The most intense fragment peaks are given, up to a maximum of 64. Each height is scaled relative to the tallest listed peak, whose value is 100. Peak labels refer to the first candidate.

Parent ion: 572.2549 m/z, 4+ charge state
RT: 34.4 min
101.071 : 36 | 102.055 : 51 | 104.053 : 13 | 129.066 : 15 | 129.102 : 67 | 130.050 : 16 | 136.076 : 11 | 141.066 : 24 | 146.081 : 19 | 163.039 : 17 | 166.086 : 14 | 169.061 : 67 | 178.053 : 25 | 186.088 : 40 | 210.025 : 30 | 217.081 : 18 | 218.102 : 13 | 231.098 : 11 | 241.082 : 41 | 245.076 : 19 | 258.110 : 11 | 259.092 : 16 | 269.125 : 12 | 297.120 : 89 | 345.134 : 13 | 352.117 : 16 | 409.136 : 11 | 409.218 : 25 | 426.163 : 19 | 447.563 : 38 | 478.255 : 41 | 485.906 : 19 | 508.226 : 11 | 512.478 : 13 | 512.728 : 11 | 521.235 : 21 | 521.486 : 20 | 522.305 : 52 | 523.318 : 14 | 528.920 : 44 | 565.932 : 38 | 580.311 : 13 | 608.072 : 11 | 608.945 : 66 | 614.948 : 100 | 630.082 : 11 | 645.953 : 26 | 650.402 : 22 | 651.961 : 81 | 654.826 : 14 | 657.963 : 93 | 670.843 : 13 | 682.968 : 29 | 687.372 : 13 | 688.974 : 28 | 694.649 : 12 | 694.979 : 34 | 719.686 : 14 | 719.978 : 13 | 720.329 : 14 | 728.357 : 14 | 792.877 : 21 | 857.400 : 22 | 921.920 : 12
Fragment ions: y(3) +SFR = 409.218, y(4) +L = 522.305, y(5) +K = 650.402, y(8)++ +SSM = 478.255, y(11)++ +NRD = 670.843, y(11)+++ = 447.563, y(12)++ +D = 728.357, y(12)+++ = 485.906, y(13)++ +E = 792.877, y(13)+++ = 528.920, y(14)++ +E = 857.400, y(15)++ +E = 921.920, y(15)+++ = 614.948, y(16)+++ +E = 657.963, b(2)-H2O = 169.061, b(3)-H2O = 297.120, b(4)-H2O = 426.163, a(1) = 102.055, GQ internal = 186.088, ED-CO internal = 217.081, EE-CO internal = 231.098, EE-H2O internal = 241.082, ED internal = 245.076, QE internal = 258.110, EE internal = 259.092, Imm-Q = 101.071, Imm-M = 104.053
Shortlist:
1. EGQEEEEDNRDSSMKLSFR, 0.99
PTMs: none; Molecular formula: C91H144N28O39S; Theoretical neutral mass: 2284.9866 Da; Error: +1.7 ppm; Share of listed intensity explained: 54%; Precursor neutral mass: 2284.990 Da

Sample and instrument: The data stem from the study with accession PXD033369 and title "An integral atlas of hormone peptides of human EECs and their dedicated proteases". Organism(s): Homo sapiens. Experimental condition: genotype: CPE knockout. Digestion protocol: none (no protease). What were the spectra measured on? Orbitrap Exploris 480.